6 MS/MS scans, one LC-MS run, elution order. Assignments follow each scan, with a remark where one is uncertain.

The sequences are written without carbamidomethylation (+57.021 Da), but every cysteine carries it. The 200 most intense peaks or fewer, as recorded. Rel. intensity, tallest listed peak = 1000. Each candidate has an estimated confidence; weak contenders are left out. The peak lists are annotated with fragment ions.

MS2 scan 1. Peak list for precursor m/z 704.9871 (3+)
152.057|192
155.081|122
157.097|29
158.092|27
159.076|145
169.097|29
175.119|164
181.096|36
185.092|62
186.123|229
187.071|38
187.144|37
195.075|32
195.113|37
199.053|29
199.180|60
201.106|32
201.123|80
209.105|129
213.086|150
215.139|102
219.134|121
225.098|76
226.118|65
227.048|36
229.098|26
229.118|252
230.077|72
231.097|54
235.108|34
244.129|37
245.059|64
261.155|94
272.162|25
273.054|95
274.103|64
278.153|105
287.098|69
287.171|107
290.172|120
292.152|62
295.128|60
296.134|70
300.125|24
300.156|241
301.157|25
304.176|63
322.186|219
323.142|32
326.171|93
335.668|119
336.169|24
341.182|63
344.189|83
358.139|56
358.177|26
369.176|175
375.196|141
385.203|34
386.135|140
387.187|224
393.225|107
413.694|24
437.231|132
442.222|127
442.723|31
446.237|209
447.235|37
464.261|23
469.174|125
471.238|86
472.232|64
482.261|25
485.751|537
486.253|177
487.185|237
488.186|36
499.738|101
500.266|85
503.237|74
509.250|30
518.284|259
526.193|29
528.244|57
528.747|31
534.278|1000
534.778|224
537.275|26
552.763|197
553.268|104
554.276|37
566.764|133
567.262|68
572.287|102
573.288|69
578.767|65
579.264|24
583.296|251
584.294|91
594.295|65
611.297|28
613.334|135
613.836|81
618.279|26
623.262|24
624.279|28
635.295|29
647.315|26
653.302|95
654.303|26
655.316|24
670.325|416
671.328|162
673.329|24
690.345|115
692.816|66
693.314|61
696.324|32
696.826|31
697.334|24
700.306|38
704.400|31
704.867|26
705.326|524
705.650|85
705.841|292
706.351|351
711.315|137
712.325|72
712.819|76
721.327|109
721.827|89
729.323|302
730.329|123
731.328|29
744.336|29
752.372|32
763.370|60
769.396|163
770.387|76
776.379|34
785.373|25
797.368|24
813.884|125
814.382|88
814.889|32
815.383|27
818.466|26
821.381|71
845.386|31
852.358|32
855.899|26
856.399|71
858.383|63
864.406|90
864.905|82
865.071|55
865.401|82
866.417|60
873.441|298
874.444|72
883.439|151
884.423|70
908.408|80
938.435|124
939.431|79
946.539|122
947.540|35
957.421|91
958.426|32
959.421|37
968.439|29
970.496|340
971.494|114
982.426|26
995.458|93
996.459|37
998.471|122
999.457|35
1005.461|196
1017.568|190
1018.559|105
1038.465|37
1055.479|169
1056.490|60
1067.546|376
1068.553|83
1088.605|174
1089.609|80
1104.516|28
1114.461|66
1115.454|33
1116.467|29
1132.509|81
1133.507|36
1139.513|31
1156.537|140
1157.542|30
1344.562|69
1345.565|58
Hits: no reliable match
Neutral mass: 2111.939 Da

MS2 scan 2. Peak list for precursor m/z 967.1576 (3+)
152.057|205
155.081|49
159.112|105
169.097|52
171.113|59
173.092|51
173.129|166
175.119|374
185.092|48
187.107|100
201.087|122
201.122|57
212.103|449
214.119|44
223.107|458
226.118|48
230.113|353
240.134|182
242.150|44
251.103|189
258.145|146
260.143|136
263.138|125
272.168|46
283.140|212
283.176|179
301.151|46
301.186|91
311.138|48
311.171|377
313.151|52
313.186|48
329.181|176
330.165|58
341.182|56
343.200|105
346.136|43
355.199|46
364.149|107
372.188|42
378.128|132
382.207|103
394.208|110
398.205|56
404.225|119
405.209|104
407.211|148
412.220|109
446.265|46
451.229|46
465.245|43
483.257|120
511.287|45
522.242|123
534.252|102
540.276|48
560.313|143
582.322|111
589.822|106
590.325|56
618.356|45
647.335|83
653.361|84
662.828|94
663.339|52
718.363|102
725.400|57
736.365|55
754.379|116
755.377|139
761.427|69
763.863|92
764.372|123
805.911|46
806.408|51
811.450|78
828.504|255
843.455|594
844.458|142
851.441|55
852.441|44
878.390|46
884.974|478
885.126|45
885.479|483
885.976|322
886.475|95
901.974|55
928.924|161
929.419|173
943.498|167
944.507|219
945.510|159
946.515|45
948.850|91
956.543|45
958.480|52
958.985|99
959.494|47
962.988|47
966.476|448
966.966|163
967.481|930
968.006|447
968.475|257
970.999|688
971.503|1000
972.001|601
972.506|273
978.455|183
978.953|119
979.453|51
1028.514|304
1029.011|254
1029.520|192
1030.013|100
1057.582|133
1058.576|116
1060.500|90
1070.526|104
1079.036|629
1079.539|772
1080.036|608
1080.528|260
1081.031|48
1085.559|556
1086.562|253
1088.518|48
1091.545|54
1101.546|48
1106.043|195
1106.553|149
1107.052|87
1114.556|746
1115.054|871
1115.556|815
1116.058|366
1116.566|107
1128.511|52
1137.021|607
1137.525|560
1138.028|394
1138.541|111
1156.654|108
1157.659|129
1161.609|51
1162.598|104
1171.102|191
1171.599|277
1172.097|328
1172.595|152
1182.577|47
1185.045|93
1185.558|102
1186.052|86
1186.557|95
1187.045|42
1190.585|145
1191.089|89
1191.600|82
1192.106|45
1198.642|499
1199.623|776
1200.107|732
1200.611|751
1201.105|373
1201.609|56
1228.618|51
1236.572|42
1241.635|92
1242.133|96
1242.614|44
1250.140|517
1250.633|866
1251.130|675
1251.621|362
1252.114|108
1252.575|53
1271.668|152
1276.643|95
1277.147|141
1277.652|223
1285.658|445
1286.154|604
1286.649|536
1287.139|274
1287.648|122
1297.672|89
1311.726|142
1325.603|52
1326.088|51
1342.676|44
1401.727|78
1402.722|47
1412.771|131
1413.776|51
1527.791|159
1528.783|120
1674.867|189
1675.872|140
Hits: no confident match
Neutral mass: 2898.451 Da

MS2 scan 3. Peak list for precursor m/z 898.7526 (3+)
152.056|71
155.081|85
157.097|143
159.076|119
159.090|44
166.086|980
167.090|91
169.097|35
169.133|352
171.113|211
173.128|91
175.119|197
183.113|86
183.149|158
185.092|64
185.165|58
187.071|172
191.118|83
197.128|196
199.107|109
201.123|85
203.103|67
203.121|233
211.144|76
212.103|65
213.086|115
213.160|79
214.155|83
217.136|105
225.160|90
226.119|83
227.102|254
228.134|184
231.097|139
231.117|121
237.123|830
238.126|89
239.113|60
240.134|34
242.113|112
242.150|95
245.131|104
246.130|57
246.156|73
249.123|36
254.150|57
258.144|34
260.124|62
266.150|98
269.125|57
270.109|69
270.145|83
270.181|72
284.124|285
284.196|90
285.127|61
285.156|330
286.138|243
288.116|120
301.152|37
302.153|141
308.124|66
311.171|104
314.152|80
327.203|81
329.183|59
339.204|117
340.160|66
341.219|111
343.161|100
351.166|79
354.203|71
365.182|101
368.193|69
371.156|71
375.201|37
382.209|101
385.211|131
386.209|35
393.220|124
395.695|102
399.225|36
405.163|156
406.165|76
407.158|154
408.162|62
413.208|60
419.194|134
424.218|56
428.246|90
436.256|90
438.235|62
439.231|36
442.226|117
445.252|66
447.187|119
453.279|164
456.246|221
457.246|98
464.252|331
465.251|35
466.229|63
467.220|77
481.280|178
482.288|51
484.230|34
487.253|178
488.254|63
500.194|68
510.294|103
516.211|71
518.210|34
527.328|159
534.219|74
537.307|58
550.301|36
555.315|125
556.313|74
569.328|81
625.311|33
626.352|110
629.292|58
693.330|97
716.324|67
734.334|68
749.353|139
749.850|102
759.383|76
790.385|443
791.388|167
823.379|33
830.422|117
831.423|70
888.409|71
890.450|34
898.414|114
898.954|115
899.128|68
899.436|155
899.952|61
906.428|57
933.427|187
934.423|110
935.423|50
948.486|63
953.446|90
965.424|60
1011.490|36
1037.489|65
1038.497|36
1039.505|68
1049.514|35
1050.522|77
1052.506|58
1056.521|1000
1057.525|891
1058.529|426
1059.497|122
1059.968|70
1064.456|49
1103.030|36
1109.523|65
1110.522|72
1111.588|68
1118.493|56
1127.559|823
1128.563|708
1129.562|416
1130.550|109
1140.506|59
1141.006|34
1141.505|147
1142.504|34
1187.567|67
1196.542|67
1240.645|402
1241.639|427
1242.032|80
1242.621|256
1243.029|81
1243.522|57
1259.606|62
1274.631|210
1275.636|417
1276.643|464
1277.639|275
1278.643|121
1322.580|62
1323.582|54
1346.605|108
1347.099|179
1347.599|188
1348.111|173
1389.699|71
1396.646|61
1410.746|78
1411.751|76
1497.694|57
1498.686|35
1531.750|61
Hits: not identified
Neutral mass: 2693.236 Da
Seems to contain ions of: VGLDGLIAPEAWQAQAR, charge 2, m/z 897.98; its peaks: 157.097 [b2] | 175.119 [y1] | 246.156 [y2] | 270.181 [b3] | 385.211 [b4] | 442.226 [b5] | 445.252 [y4] | 555.315 [b6] | 830.422 [y7] | 1056.521 [y9] | 1127.559 [y10] | 1240.645 [y11] | 1410.746 [y13]

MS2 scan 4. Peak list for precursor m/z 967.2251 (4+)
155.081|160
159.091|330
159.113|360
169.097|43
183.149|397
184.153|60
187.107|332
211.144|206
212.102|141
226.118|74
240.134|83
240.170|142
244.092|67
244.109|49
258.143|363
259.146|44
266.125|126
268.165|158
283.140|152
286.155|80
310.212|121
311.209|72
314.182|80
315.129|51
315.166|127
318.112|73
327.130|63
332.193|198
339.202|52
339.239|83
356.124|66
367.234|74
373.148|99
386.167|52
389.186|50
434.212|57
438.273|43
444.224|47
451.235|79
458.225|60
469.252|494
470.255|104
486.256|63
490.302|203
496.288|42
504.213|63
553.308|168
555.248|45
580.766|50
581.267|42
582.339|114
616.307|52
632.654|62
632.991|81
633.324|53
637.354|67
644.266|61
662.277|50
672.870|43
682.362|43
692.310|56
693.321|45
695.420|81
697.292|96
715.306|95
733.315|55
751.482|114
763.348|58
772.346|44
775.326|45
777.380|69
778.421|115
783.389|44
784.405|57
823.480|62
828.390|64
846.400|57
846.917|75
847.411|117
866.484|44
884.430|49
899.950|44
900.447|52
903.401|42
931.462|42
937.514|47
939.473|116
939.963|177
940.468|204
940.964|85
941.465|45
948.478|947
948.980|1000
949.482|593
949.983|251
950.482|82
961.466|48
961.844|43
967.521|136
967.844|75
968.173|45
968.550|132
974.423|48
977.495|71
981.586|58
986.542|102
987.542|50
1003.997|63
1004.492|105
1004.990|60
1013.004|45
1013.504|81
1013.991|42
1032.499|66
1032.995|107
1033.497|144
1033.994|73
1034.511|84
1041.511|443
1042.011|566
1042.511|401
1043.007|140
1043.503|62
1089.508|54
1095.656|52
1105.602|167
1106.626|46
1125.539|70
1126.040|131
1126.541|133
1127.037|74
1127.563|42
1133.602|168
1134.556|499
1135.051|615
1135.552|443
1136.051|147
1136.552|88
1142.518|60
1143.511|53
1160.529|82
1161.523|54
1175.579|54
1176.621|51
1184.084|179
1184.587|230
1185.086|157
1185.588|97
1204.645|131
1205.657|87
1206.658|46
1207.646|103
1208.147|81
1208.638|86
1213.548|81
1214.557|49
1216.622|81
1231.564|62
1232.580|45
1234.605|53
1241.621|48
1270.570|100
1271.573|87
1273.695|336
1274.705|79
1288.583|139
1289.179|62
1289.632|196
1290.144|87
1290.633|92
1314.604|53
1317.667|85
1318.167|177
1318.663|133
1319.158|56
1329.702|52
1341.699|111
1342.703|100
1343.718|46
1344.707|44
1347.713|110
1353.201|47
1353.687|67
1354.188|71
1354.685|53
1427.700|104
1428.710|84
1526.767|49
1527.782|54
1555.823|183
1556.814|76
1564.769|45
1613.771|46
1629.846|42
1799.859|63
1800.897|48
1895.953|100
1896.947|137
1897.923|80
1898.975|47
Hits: unidentified
Neutral mass: 3864.871 Da
Seems to contain ions of: SVAMDGTALDQAAGPIVWGEPGTNGQHAFYQLIHQGK, charge 4, m/z 966.97; its peaks: 187.107 [b2] | 258.143 [b3] | 332.193 [y3] | 389.186 [b4] | 469.252 [y4] | 504.213 [b5] | 582.339 [y5] | 662.277 [b7] | 695.420 [y6] | 733.315 [b8] | 823.480 [y7] | 846.400 [b9] | 986.542 [y8] | 1160.529 [b12] | 1204.645 [y10] | 1231.564 [b13] | 1288.583 [b14] | 1341.699 [y11] | 1895.953 [y17]

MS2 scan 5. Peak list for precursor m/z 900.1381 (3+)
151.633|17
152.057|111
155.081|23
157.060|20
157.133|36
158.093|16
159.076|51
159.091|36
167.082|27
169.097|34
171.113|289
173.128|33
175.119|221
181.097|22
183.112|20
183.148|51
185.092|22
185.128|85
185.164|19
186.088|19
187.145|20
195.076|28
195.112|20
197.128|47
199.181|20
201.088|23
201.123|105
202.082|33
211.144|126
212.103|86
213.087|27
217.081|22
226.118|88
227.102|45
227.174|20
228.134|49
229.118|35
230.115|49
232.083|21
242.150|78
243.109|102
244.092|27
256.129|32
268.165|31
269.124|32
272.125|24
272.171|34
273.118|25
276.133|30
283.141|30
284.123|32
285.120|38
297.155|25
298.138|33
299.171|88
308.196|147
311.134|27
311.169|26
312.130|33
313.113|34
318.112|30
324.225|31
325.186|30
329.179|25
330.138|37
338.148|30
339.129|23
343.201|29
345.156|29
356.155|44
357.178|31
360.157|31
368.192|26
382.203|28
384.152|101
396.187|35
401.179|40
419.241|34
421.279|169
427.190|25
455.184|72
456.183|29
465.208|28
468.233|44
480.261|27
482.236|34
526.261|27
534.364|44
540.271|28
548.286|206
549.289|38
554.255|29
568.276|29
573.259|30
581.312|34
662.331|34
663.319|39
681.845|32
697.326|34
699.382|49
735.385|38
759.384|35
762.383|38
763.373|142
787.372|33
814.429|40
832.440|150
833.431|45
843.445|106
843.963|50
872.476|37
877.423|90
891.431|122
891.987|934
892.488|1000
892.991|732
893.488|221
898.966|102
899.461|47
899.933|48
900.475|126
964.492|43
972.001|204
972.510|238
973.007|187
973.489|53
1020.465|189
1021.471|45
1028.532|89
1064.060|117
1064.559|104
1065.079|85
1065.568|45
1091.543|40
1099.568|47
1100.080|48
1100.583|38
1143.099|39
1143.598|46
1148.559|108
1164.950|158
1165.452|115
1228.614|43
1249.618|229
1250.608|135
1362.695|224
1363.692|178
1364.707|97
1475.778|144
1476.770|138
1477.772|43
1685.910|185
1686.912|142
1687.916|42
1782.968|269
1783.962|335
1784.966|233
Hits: no peptide assigned
Neutral mass: 2697.392 Da

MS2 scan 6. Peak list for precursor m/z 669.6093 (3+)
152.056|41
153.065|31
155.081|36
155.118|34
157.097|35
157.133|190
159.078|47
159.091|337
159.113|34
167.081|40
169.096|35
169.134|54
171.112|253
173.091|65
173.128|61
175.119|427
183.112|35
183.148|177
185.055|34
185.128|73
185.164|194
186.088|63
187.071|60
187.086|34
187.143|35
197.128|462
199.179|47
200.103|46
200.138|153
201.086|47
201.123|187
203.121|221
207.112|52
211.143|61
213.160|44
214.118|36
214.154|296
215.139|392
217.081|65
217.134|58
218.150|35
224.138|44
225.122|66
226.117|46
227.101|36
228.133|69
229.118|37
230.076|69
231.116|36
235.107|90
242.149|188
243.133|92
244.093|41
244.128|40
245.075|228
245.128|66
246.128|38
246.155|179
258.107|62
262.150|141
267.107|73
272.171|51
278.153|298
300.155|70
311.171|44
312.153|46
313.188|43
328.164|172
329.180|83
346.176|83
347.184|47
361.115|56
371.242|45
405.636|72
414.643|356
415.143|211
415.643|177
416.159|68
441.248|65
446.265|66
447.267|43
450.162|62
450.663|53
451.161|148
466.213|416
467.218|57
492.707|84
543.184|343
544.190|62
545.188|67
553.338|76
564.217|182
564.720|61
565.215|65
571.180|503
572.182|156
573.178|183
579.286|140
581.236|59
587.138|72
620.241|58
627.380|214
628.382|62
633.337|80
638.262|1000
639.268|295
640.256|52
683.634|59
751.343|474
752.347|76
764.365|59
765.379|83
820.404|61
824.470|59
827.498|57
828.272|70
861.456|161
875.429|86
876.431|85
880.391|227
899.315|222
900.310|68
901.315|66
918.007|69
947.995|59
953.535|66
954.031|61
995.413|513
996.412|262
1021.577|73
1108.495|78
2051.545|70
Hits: none found
Neutral mass: 2005.806 Da

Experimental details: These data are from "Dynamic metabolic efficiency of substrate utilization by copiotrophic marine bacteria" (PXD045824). Organisms in this study: Alteromonas macleodii and Ruegeria pomeroyi DSS-3. Recorded for this sample: strain: DSS-3; material: cells; medium: glucose + acetate. Digestion was done with trypsin. Instrument for these spectra: Orbitrap Fusion.